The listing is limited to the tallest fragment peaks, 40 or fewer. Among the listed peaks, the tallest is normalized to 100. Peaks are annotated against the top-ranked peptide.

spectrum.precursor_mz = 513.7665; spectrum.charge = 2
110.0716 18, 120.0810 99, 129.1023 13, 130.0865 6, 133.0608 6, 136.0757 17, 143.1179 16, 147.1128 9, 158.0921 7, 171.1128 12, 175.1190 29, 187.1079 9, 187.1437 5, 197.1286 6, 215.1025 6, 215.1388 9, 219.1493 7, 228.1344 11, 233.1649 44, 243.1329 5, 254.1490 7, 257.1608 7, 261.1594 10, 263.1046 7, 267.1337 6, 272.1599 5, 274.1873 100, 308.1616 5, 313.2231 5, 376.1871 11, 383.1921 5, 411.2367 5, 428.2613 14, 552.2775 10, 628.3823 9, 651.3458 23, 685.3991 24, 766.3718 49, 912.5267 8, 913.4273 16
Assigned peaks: 175.1190 is y1 +R, 274.1873 is y2 +V, 552.2775 is y4 +YD, 651.3458 is y5 +V, 766.3718 is y6 +D, 261.1594 is b2 +LF, 376.1871 is b3 +D, 158.0921 is y1-NH3, 257.1608 is y2-NH3, 233.1649 is a2, 187.1079 is DV-CO internal, 215.1025 is DV internal, 263.1046 is FD internal, 120.0810 is imm F, 136.0757 is imm Y
Potential peptides: {"LFDVYDVR": "99%"}
Modified residues: none
Molecular formula: C48H71N11O14
Theoretical neutral mass: 1025.5182 Da
Mass error: +0.2 ppm
Intensity explained: 65%
Observed mass: 1025.518 Da

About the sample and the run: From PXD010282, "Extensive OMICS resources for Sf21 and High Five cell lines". The study covers Spodoptera frugiperda and Trichoplusia ni. Sample details: strain: Sf21; material: cells; extract: tryptic peptides, high pH reversed-phase prefractionated; method: MaxQuant Andromeda peak list, HCD FTMS. Proteins were subjected to digestion with trypsin. These are deconvoluted peaks, so an ion of higher charge, the precursor included, can appear at its 1+ m/z.